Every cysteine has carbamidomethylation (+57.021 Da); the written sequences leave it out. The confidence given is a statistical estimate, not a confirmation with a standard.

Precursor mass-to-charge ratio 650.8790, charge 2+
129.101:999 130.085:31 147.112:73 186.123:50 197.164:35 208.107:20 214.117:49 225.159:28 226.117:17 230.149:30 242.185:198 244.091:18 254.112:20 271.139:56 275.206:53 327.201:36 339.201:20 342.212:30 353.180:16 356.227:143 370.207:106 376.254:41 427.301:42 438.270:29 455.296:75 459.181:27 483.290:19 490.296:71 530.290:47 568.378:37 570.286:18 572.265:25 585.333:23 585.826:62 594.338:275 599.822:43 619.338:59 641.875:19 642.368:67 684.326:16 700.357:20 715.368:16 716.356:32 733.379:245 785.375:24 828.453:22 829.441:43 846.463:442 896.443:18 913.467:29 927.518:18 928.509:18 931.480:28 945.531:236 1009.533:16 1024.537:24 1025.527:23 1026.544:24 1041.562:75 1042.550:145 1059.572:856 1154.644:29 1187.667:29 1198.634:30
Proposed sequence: IKNVLNENTKK
Assignment confidence: confident
Modified residues: none
Elemental formula: C56H101N17O18
Theoretical neutral mass: 1299.7510 Da
Matched intensity: 89%
Cleavages seen: 10 of 10
Protein match: (P)ppGpp synthetase I, SpoT/RelA (Fjoh_2223, A5FHR5)
Protein positions: 486-496
Peaks accounted for:
129.101 y1-H2O
130.085 y1-NH3
147.112 y1
186.123 internal NV-CO
214.117 internal NV
225.159 b2-NH3
230.149 internal TK
242.185 b2
244.091 internal NE
275.206 y2
327.201 internal NVL
339.201 b3-NH3
342.212 internal KNV
356.227 b3
376.254 y3
427.301 a4
438.270 b4-NH3
455.296 b4
459.181 internal NENT
490.296 y4
530.290 y9++
568.378 b5
585.333 y10-H2O++
585.826 y10-NH3++
594.338 y10++
619.338 y5
641.875 precursor-H2O++
642.368 precursor-NH3++
715.368 y6-H2O
716.356 y6-NH3
733.379 y6
828.453 y7-H2O
829.441 y7-NH3
846.463 y7
927.518 y8-H2O
928.509 y8-NH3
945.531 y8
1009.533 b9-NH3
1026.544 b9
1041.562 y9-H2O
1042.550 y9-NH3
1059.572 y9
1154.644 b10
1187.667 y10

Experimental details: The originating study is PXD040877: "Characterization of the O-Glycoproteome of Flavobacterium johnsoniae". The sample was taken from Flavobacterium johnsoniae UW101. The sample: strain: UW101; material: soluble fraction; extract: SDS-PAGE gel bands, trypsin digest. The proteins underwent trypsin digestion. What were the spectra measured on? Orbitrap Fusion Lumos.